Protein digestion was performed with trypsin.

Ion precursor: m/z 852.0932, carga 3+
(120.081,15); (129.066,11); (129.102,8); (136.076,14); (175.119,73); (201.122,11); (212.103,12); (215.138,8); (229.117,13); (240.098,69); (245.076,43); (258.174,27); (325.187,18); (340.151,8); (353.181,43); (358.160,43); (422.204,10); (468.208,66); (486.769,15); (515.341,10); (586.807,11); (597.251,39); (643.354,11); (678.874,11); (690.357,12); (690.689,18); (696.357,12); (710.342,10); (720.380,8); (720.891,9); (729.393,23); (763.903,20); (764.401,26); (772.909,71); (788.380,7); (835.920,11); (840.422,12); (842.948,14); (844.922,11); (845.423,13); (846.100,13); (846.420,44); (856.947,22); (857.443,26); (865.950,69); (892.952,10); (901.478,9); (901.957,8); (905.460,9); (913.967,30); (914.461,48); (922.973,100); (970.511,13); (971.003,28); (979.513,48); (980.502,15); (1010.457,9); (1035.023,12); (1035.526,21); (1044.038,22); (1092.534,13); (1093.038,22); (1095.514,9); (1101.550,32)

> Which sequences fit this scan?
[Gln->pyro-Glu]-QQLDELNWSTALAEGERDALRR
Probability correct: 0.99

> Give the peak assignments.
[(175.119, "y1+"), (201.122, "int. LD-CO"), (212.103, "a2+"), (229.117, "int. LD"), (240.098, "b2+"), (245.076, "int. DE"), (258.174, "y4++"), (325.187, "a3+"), (340.151, "int. LDE-H2O"), (353.181, "b3+"), (358.160, "int. LDE"), (468.208, "b4+"), (486.769, "y8++"), (515.341, "y4+"), (586.807, "y10++"), (597.251, "b5+"), (643.354, "y11++"), (678.874, "y12++"), (710.342, "b6+"), (729.393, "y13++"), (763.903, "y14-H2O++"), (764.401, "y14-NH3++"), (772.909, "y14++"), (846.420, "p-NH3+++"), (856.947, "y15-H2O++"), (857.443, "y15-NH3++"), (865.950, "y15++"), (913.967, "y16-H2O++"), (914.461, "y16-NH3++"), (922.973, "y16++"), (970.511, "y17-H2O++"), (971.003, "y17-NH3++"), (979.513, "y17++"), (1010.457, "b8+"), (1035.023, "y18-H2O++"), (1035.526, "y18-NH3++"), (1044.038, "y18++"), (1092.534, "y19-H2O++"), (1093.038, "y19-NH3++"), (1101.550, "y19++")]

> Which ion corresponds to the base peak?
Identity of m/z 922.973: y16++ - the last 16 residues (NWSTALAEGERDALRR), charge 2+.

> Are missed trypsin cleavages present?
Cleavage was missed after R17 and R21, for a total of 2.

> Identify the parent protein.
Synemin (Synm, Q70IV5), residues 69 to 90.

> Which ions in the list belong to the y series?
y1, y4, y8, y10, y11, y12, y13, y14, y15, y16, y17, y18 and y19.